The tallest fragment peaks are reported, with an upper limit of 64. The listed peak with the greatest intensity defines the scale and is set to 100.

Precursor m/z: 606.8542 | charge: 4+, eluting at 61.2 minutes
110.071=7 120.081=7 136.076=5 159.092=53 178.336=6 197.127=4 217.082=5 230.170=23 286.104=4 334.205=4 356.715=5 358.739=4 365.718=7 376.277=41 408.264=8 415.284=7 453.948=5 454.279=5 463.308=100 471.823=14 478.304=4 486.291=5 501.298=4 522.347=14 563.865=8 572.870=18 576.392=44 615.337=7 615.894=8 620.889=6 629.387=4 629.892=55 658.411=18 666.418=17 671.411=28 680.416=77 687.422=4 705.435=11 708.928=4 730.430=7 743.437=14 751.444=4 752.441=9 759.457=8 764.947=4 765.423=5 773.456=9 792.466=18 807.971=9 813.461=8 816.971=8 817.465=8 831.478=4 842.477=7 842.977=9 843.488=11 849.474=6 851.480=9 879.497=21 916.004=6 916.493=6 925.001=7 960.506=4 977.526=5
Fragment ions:
mz,ion
376.277,y1+ +K[+229.1629]
463.308,y2+ +S
576.392,y3+ +L
705.435,y4+ +E
792.466,y5+ +S
879.497,y6+ +S
358.739,b2++ +[+229.1629]-EK[+229.1629]
415.284,b3++ +I
471.823,b4++ +L
522.347,b5++ +T
572.870,b6++ +T
629.892,b7++ +N
680.416,b8++ +T
773.456,b9++ +W
816.971,b10++ +S
925.001,b12++ +SE
687.422,y4-H2O+
563.865,b6-H2O++
620.889,b7-H2O++
671.411,b8-H2O++
764.947,b9-NH3++
807.971,b10-H2O++
851.480,b11-H2O++
916.004,b12-H2O++
916.493,b12-NH3++
217.082,internal SE
159.092,W immonium
230.170,intact tag
Peptide: [+229.1629]-EK[+229.1629]ILTTNTWSSELSK[+229.1629]
Match confidence: 98%
Molecular formula: C100[13C]12H185N22[15N]3O33
Theoretical neutral mass: 2423.3880 Da
Share of listed intensity explained: 71%
Bonds covered: 13 of 14
Source protein: UDP-glucose 6-dehydrogenase (UGDH, O60701)
Location: 206-220
Taxon: Homo sapiens
Order not fixed by the main ion series: E1-K2

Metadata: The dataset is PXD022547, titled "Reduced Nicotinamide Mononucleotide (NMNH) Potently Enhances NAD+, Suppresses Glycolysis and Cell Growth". Sample: Homo sapiens. Conditions of this sample: material: cultured cells. Proteins were subjected to digestion with trypsin. Data were collected with HCD fragmentation on Orbitrap Fusion Lumos.